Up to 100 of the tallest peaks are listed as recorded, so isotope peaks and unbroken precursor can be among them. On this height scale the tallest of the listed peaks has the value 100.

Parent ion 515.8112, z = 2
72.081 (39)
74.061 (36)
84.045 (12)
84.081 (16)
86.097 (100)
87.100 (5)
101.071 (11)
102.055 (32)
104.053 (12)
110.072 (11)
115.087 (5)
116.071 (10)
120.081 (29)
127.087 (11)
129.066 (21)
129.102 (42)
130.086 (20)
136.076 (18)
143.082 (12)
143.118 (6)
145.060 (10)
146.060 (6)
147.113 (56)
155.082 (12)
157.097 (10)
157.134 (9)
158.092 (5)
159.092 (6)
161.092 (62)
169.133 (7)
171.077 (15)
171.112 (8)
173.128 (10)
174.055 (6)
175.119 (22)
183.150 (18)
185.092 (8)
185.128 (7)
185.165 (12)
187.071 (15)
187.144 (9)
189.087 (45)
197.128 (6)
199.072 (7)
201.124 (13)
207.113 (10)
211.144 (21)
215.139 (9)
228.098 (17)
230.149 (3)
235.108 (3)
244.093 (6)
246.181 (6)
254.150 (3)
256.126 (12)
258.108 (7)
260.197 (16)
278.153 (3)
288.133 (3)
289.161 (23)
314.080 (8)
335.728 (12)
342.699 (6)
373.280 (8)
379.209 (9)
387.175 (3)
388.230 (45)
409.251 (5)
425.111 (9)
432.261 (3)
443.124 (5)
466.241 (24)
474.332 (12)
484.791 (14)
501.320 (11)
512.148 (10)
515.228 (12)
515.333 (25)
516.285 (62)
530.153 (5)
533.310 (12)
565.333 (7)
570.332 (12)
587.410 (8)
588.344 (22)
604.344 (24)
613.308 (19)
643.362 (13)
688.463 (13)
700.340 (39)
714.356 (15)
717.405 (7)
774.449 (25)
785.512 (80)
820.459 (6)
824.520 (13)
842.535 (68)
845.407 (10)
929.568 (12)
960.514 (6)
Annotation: a1 at 74.061, K-NH3 immonium at 84.081, L/I immonium at 86.097, L/I immonium 13C at 87.100, y1-H2O at 129.102, y1-NH3 at 130.086, y1 at 147.113, a2 at 161.092, b2-H2O at 171.077, b2 at 189.087, b3-H2O at 228.098, y2 at 260.197, y6-H2O 2+ at 335.728, y3 at 373.280, y4 at 474.332, y5 at 587.410, y6 at 688.463, y7 at 785.512, y8-H2O at 824.520, y8 at 842.535, y9 at 929.568
Peptide call: TSGPTLTLIK, 99%
Precursor neutral mass: 1029.608 Da

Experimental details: The material is from Arabidopsis thaliana. Recorded for this sample: strain: Col-0; material: root; treatment: biotin 150 µM, 1 h; extract: streptavidin pull-down of biotinylated proteins. The digesting enzyme was trypsin. Instrument = Q Exactive HF. These are deconvoluted peaks, so an ion of higher charge, the precursor included, can appear at its 1+ m/z.